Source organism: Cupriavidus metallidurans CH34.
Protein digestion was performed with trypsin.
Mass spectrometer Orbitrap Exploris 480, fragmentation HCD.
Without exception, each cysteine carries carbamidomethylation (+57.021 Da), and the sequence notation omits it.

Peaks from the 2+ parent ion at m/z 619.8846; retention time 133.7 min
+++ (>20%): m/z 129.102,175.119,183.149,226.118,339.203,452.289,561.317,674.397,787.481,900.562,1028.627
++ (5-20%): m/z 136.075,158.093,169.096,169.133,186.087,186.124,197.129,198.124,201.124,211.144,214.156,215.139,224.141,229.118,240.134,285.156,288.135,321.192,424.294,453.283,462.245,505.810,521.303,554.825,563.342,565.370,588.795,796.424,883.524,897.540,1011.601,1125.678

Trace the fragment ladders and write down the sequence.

Taking the precursor at m/z 619.8846 with its charge of 2+, we get a neutral mass of 1237.755 Da.

y series, reading in from the C-terminus, initial value water plus a proton (19.018):
y1 175.119: +156.101 = R
y3 462.245: +287.126 = tentatively M + R, or T + W, order unknown
y4 561.317: +99.072 = V
y5 674.397: +113.080 = L/I
y6 787.481: +113.084 = L/I
y7 900.562: +113.081 = L/I
y8 1028.627: +128.065 = Q
y9 1125.678: +97.051 = P
From the last y ion to the whole peptide (MH+): 113.08 = L/I

b ions: N-terminus first, starting mass one proton (1.007):
b2 211.144: +210.137 = tentatively L/I + P, order unknown
b3 339.203: +128.059 = Q
b4 452.289: +113.086 = L/I
b5 565.370: +113.081 = L/I

From these steps alone: LPQLLLV<287.126>R. L = Leu or Ile.

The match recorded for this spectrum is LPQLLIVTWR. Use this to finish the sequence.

287.126 Da is TW, whose residues add up to 287.127.
Total: 1237.755 Da calculated, 1237.755 Da from the precursor.

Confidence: 0.99
Ion assignments: y1 +R (175.12); y3 +TW (462.25); y4 +V (561.32); y5 +I (674.40); y6 +L (787.48); y7 +L (900.56); y8 +Q (1028.63); y9 +P (1125.68); y9++ (563.34); b2 +LP (211.14); b3 +Q (339.20); b4 +L (452.29); b5 +L (565.37); y1-NH3 (158.09); y8-NH3 (1011.60); y8-H2O++ (505.81); y9-NH3++ (554.83); b3-H2O (321.19); a2 (183.15); a4 (424.29); PQ-CO internal (198.12); VT internal (201.12); PQ internal (226.12); TW internal (288.14)